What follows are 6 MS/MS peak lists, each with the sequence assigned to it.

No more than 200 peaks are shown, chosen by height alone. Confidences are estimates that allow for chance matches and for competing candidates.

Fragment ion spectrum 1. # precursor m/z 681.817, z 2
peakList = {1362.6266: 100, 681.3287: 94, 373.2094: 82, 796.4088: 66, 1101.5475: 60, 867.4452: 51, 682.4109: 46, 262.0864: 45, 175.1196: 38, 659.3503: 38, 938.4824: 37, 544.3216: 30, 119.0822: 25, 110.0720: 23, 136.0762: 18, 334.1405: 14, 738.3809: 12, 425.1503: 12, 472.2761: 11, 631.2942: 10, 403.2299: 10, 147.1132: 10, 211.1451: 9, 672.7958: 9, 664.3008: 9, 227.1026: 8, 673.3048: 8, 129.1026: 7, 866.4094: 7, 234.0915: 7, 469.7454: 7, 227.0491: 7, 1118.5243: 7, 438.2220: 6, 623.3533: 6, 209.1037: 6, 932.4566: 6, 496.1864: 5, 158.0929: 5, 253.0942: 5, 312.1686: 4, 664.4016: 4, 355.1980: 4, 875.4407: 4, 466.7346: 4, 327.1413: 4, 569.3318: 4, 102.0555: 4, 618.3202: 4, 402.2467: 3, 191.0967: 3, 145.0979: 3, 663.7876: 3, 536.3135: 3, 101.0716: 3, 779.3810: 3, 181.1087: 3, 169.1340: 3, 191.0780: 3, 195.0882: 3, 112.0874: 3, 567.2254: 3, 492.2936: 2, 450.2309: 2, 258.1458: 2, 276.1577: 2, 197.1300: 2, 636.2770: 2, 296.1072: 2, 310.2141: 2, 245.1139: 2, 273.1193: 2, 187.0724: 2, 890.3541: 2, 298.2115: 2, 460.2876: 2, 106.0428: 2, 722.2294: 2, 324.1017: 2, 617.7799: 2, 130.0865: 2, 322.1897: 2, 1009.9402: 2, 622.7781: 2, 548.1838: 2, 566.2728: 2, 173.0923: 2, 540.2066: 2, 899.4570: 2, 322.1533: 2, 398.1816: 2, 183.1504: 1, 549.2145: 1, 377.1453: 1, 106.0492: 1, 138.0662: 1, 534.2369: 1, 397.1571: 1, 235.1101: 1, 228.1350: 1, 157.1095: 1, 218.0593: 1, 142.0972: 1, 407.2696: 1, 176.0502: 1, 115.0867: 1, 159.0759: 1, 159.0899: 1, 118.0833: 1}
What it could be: {"TC(+57.02)YAAHDAAGAVR": 0.99}
Monoisotopic mass: 1361.6146 Da | Species: Streptomyces rimosus
Interpreted peaks: imm H = 110.07; imm R-17 = 112.09; imm Y = 136.08; y1-18 = 157.11; y1-17 = 158.09; int DA-28 = 159.08; y1 = 175.12; int AH-28 = 181.11; int DA = 187.07; int AH = 209.10; int GAV = 228.14; a2 = 234.09; int YA = 235.11; int HD = 253.09; b2 = 262.09; int C(+57.02)Y-28 = 296.11; int C(+57.02)Y = 324.10; a3 = 397.16; y4 = 402.25; b3 = 425.15; y10^2+ = 469.75; b4 = 496.19; y6 = 544.32; b5-18 = 549.21; b5 = 567.23; y12-17^2+ = 622.78; y12^2+ = 631.29; y7 = 659.35; y8-17 = 779.38; y8 = 796.41; y9 = 867.45; b8 = 890.35; y10 = 938.48; y11 = 1101.55; p = 1362.63

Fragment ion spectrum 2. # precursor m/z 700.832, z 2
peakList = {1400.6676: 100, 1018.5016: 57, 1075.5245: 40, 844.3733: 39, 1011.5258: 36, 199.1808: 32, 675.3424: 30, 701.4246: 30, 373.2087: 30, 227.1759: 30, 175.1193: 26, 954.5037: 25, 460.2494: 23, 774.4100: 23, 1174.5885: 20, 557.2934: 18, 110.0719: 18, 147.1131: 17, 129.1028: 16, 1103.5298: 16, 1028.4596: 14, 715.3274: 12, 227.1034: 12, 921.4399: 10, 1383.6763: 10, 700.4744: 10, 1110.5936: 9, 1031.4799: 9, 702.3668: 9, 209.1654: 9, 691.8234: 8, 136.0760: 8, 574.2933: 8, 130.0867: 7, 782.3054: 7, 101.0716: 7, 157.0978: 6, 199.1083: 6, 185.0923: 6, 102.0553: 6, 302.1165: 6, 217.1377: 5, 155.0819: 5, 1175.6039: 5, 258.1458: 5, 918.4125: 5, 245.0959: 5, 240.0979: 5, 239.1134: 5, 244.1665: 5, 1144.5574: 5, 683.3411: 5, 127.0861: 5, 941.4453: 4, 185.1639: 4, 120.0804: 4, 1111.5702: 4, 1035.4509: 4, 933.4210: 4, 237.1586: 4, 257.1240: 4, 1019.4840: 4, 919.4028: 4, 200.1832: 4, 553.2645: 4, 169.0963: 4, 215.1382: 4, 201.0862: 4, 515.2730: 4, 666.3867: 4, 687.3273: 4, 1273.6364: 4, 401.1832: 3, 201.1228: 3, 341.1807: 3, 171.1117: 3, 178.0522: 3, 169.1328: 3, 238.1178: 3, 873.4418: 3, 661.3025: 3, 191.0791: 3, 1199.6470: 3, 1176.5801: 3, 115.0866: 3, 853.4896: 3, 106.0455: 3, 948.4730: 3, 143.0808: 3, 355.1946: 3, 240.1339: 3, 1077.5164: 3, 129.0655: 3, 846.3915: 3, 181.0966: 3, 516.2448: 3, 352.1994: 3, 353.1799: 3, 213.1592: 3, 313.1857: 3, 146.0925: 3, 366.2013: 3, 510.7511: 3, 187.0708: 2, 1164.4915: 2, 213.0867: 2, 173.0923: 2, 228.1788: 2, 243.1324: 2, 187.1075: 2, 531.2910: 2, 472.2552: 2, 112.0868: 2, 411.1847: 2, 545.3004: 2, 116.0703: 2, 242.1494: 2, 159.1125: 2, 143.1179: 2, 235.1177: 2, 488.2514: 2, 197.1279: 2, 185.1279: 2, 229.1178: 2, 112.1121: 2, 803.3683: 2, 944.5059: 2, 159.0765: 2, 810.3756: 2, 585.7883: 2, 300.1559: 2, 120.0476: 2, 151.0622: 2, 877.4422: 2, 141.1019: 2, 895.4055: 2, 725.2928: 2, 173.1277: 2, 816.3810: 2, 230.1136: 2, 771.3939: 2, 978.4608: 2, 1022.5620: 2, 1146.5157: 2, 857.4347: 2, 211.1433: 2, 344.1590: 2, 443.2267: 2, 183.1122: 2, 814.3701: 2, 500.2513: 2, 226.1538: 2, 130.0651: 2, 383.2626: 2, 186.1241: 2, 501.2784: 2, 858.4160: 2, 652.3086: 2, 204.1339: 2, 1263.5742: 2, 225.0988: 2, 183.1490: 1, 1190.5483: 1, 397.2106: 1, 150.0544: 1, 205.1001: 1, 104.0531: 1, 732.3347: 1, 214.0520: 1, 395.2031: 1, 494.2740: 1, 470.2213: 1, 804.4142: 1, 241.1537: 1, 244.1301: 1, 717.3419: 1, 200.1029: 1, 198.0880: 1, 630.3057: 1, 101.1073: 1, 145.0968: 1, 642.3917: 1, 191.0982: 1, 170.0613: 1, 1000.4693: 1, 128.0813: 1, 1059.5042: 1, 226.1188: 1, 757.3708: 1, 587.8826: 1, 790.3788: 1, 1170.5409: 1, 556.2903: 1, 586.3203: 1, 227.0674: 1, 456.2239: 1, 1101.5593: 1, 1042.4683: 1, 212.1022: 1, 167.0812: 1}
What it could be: {"(+26.02)-PLEGEYEPSPEK": 0.90}
Monoisotopic mass: 1399.6507 Da | Species: Streptomyces rimosus
Interpreted peaks: imm K = 101.11; imm E = 102.06; y1-18 = 129.10; y1-17 = 130.09; imm Y = 136.08; y1 = 147.11; a2 = 209.17; b2 = 237.16; y2-18 = 258.15; int LEG = 300.16; y3-18 = 355.19; b3 = 366.20; y3 = 373.21; int EPSP = 411.18; y4 = 460.25; y5 = 557.29; y11-18^2+ = 630.31; p-18^2+ = 691.82; b6 = 715.33; a7 = 816.38; b7 = 844.37; y8 = 978.46; a9 = 1000.47; b9 = 1028.46; y9 = 1035.45; y10-18 = 1146.52; y10 = 1164.49; p = 1400.67

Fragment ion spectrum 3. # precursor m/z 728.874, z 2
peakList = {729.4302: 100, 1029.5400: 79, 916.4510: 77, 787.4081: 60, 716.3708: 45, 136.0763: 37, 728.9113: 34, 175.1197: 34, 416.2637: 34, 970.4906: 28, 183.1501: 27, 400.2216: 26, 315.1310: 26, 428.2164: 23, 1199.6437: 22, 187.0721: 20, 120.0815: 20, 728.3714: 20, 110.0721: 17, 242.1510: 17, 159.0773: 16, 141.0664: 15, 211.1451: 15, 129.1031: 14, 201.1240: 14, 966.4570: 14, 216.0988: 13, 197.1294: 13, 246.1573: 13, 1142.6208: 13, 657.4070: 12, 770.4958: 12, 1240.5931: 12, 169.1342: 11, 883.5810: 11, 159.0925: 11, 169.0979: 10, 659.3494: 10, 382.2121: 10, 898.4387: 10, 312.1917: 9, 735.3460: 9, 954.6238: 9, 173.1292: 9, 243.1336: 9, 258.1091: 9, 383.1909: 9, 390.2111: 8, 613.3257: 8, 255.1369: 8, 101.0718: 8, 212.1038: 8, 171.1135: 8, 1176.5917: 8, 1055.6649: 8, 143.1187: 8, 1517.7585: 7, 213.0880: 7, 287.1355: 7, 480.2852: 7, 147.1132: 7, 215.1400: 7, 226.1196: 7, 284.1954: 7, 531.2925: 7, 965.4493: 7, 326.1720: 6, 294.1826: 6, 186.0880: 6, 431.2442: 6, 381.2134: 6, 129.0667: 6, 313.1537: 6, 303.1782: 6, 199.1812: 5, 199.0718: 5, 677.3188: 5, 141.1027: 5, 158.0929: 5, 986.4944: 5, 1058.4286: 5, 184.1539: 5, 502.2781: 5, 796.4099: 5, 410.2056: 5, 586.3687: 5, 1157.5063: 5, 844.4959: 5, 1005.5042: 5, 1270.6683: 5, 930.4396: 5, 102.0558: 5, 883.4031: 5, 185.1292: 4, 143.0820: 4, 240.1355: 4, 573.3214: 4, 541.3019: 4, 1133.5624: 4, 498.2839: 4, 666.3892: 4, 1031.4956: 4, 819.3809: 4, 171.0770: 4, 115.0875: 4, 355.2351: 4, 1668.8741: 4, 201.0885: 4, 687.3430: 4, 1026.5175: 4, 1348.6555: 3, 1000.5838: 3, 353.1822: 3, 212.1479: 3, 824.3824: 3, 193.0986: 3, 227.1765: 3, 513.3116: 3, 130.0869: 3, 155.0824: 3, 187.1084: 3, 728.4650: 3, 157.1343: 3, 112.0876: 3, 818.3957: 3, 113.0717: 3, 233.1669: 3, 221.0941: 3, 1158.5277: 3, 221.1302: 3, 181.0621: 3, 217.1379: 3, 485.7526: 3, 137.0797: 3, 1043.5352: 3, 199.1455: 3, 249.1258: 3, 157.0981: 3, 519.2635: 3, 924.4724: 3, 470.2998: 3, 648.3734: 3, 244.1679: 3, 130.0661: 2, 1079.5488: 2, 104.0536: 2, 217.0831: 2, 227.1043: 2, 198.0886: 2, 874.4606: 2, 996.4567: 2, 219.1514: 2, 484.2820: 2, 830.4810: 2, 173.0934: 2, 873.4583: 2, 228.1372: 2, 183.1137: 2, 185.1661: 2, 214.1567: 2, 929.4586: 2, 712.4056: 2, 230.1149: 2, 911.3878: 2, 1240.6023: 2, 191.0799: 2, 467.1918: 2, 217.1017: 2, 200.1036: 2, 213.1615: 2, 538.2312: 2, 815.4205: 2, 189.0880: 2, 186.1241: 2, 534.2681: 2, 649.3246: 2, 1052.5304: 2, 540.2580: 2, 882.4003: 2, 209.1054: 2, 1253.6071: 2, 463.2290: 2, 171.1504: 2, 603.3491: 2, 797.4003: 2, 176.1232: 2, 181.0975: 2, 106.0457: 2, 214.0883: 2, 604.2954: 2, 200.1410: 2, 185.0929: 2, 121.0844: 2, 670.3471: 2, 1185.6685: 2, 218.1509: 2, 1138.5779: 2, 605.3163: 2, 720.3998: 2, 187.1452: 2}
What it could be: {"N(+0.98)AAGLLEAGQDGIAR": 0.98}
Monoisotopic mass: 1455.7318 Da | Species: Streptomyces rimosus
Interpreted peaks: imm Q = 101.07; imm E = 102.06; imm R-17 = 112.09; int AA-28 = 115.09; int AG = 129.07; int AA = 143.08; int GL-28 = 143.12; int IA-28 = 157.13; y1-17 = 158.09; a2 = 159.08; int GL = 171.11; int EA-28 = 173.09; y1 = 175.12; y1 iso1 = 176.12; int IA = 185.13; int GQ = 186.09; b2 = 187.07; int LL-28 = 199.18; int AAG = 200.10; int EA = 201.09; int LE-28 = 215.14; int LL = 227.18; a3 = 230.11; int AGL = 242.15; int LE = 243.13; y2 = 246.16; b3 = 258.11; int GLL = 284.20; a4 = 287.14; b4 = 315.13; int AGLL = 355.24; a5 = 400.22; b5-18 = 410.21; y4 = 416.26; b5 = 428.22; y5 = 531.29; b6 = 541.30; y6 = 659.35; b7 = 670.35; y7 = 716.37; y8 = 787.41; y9-18 = 898.44; y9 = 916.45; y10 = 1029.54; y11 = 1142.62; y12 = 1199.64; y13 = 1270.67

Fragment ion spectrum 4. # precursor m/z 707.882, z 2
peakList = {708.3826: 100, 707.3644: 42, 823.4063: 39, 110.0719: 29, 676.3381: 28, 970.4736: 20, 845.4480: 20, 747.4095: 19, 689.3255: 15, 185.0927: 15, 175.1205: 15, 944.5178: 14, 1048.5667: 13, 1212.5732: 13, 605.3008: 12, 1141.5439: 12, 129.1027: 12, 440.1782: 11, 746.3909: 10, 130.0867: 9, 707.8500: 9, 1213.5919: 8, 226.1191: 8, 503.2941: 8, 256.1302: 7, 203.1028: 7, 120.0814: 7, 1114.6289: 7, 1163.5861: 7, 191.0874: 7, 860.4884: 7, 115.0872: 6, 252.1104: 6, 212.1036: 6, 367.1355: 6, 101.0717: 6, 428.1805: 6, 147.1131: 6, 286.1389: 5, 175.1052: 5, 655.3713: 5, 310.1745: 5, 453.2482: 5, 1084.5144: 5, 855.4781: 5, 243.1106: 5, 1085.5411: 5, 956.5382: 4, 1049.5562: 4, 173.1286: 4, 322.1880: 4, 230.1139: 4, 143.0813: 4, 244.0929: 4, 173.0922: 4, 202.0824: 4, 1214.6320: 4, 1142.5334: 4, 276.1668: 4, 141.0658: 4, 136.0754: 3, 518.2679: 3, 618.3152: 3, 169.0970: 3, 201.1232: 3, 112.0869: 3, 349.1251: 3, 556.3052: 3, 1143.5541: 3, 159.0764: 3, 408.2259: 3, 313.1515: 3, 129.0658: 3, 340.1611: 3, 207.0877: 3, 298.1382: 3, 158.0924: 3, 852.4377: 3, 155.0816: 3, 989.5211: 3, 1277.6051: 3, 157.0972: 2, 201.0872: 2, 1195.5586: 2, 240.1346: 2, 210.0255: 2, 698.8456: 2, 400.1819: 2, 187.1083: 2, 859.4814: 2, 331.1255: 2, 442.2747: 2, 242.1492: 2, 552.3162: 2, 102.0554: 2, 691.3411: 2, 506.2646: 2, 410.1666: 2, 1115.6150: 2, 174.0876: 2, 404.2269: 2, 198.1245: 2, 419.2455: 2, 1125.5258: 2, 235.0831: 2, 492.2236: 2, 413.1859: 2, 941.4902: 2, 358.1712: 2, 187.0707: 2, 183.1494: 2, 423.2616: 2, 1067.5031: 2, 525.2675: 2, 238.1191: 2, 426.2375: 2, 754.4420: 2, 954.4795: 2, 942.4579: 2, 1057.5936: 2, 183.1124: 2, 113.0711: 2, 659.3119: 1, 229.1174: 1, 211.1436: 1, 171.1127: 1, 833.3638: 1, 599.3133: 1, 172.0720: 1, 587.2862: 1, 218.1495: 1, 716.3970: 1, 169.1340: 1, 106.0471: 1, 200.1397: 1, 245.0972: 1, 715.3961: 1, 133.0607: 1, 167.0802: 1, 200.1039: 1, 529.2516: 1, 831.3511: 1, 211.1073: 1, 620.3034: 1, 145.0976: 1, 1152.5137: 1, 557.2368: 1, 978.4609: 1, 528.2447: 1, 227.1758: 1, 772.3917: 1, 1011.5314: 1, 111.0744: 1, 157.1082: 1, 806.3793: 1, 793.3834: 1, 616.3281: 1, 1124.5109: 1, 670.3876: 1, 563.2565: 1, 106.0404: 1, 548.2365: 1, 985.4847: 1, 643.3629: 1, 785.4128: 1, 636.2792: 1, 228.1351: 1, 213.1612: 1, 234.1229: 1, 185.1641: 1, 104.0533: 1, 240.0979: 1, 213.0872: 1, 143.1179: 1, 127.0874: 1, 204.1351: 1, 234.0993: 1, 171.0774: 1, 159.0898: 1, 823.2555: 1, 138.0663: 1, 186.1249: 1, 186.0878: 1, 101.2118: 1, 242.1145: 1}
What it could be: {"AGTAGLVVQDGATVR": 0.90}
Monoisotopic mass: 1413.7576 Da | Species: Streptomyces rimosus
Interpreted peaks: a2 = 101.07; imm R-17 = 112.09; b2 = 129.07; y1-18 = 157.11; y1-17 = 158.09; y1 = 175.12; b3-18 = 212.10; b3 = 230.11; b5-18 = 340.16; b5 = 358.17; b6-18 = 453.25; y5 = 503.29; b7-18 = 552.32; y6 = 618.32; y8 = 845.45; y9 = 944.52; y10 = 1057.59; y11 = 1114.63

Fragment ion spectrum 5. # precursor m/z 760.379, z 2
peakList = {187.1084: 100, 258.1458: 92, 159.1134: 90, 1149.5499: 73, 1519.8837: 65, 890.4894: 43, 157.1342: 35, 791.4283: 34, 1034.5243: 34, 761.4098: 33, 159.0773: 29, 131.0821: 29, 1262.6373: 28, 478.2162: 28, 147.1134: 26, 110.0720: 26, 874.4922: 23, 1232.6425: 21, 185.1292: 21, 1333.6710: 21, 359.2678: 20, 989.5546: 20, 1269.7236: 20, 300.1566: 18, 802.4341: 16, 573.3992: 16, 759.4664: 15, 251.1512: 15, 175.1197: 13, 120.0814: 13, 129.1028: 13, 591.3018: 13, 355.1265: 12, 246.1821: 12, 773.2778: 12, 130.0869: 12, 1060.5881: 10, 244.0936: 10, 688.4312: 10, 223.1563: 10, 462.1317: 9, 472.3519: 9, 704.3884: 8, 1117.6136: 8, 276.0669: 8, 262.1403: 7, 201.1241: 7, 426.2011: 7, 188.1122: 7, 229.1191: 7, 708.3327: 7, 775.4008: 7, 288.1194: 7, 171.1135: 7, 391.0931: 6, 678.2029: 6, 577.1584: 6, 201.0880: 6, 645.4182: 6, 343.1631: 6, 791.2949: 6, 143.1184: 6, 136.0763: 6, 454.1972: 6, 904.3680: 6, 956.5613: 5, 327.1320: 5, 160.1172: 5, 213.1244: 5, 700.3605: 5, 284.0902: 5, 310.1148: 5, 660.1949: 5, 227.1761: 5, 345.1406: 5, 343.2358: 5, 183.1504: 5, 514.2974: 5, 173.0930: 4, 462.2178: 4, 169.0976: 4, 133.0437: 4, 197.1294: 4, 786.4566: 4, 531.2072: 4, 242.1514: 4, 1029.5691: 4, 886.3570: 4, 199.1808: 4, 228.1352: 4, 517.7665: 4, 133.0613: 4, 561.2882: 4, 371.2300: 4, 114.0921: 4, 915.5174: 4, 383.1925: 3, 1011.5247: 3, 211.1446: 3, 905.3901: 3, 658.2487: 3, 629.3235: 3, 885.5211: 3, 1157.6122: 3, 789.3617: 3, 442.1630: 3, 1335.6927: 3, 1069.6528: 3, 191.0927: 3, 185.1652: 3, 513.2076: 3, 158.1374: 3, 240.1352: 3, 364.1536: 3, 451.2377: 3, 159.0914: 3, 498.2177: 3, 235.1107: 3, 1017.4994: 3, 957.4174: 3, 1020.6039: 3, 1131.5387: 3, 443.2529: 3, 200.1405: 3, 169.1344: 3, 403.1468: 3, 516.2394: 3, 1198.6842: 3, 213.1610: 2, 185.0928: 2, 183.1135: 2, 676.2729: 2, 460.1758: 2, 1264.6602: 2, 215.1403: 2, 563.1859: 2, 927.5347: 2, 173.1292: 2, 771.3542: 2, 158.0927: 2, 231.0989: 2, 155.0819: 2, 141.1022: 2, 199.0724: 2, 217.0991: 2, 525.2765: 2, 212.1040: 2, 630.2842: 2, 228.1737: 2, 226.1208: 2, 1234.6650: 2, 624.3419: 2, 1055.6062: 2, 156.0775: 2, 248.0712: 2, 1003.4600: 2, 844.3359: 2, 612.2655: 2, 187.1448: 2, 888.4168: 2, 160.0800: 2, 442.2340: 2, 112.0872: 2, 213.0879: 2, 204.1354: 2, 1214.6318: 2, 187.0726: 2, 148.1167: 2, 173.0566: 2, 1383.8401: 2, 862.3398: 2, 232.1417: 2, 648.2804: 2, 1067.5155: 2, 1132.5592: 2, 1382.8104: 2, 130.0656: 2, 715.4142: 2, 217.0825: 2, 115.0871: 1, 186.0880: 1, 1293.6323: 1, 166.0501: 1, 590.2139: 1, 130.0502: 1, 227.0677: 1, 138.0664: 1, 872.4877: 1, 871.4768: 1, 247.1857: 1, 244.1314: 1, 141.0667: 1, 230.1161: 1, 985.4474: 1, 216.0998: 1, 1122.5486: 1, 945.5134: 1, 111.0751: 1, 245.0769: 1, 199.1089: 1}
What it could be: {"SAEN(+0.98)GAVVSLISEDK": 0.99}
Monoisotopic mass: 1518.7413 Da | Species: Streptomyces rimosus
Interpreted peaks: y1-18 = 129.10; y1-17 = 130.09; a2 = 131.08; b2-18 = 141.07; y1 = 147.11; y1 iso1 = 148.12; b2 = 159.08; b2 iso1 = 160.08; int GAV = 228.14; int N(+0.98)GA = 244.09; y2-18 = 244.13; y2 = 262.14; b3 = 288.12; int N(+0.98)GAV = 343.16; b4 = 403.15; b5-18 = 442.16; int LISE = 443.25; y4 = 478.22; b6 = 531.21; y5 = 591.30; b7-18 = 612.27; y6 = 704.39; y8 = 890.49; y9 = 989.55; y10 = 1060.59; y11 = 1117.61; y12-18 = 1214.63; y12 = 1232.64

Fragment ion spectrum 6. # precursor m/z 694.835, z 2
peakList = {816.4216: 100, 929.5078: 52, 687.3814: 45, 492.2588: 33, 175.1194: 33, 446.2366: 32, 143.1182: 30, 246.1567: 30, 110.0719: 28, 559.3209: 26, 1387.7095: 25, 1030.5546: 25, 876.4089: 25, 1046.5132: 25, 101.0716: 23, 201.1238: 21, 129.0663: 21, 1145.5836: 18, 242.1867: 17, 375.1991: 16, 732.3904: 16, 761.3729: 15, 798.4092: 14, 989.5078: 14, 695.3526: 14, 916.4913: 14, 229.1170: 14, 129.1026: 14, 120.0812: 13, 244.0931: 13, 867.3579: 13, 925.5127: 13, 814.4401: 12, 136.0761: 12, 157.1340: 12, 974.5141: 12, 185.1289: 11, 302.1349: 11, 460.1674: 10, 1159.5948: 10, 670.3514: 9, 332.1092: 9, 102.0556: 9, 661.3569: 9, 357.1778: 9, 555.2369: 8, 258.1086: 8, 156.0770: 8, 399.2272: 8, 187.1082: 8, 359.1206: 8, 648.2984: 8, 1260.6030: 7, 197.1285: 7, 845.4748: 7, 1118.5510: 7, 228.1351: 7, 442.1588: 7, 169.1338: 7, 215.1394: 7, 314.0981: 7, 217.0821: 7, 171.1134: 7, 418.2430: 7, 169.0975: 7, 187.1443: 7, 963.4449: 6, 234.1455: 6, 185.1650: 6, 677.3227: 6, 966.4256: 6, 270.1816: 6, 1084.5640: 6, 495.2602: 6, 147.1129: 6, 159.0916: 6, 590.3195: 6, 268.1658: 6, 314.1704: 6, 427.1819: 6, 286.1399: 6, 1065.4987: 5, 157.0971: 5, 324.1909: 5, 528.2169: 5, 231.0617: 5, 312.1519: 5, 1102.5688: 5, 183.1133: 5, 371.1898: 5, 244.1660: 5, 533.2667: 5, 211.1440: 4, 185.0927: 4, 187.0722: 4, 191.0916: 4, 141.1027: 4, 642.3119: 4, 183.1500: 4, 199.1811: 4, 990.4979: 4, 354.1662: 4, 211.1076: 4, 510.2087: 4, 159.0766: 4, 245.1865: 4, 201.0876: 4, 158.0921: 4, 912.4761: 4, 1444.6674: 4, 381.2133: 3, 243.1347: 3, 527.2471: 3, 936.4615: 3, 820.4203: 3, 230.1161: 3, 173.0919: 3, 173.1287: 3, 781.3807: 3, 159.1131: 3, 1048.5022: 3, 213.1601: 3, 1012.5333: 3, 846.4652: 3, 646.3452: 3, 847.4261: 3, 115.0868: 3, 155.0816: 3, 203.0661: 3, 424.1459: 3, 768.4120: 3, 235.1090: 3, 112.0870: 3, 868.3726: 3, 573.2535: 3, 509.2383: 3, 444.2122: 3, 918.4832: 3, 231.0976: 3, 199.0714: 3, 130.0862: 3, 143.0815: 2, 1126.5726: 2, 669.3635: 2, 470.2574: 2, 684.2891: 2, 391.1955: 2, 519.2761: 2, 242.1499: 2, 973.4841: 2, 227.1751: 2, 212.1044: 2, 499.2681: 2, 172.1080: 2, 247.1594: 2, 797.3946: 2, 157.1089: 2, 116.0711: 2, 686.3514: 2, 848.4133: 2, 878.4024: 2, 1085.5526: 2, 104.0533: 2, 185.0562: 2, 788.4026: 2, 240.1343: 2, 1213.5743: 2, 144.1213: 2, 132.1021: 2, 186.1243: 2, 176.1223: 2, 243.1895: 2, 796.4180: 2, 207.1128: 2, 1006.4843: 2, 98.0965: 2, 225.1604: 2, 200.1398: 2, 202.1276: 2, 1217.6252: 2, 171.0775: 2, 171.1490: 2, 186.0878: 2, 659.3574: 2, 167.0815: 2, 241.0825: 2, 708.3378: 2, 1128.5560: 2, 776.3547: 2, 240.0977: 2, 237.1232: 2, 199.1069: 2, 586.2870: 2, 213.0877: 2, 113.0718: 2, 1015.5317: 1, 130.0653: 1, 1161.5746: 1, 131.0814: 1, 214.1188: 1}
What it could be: {"GAN(+0.98)DTLEQLAEAR": 0.99}
Monoisotopic mass: 1387.6579 Da | Species: Streptomyces rimosus
Interpreted peaks: a2 = 101.07; imm E = 102.06; imm R-17 = 112.09; b2 = 129.07; y1-18 = 157.11; y1-17 = 158.09; y1 = 175.12; y1 iso1 = 176.12; b3 = 244.09; y2 = 246.16; y2 iso1 = 247.16; int N(+0.98)DT-18 = 314.10; int LAE = 314.17; int N(+0.98)DT = 332.11; b4 = 359.12; y3 = 375.20; b5-18 = 442.16; y4 = 446.24; b5 = 460.17; b6-18 = 555.24; y5 = 559.32; b6 = 573.25; y6-18 = 669.36; y6-17 = 670.35; b7-18 = 684.29; y6 = 687.38; y7-18 = 798.41; y7 = 816.42; y8-17 = 912.48; y8 = 929.51; y9 = 1030.55; y10-17 = 1128.56; y10 = 1145.58; y11 = 1260.60

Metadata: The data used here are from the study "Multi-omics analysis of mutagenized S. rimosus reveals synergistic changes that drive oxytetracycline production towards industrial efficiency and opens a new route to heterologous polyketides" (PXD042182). The origin of the sample is Streptomyces rimosus subsp. rimosus. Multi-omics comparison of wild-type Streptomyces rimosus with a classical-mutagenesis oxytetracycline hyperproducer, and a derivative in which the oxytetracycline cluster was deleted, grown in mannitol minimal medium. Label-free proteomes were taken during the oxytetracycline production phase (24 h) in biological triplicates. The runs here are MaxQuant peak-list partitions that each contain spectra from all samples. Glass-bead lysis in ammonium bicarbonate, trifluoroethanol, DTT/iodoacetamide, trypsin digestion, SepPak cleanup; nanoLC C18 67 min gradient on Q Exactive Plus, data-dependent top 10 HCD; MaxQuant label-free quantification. Protein cleavage by trypsin. Peaks come from MaxQuant's processed lists, in which most multiply charged fragments are given as 1+.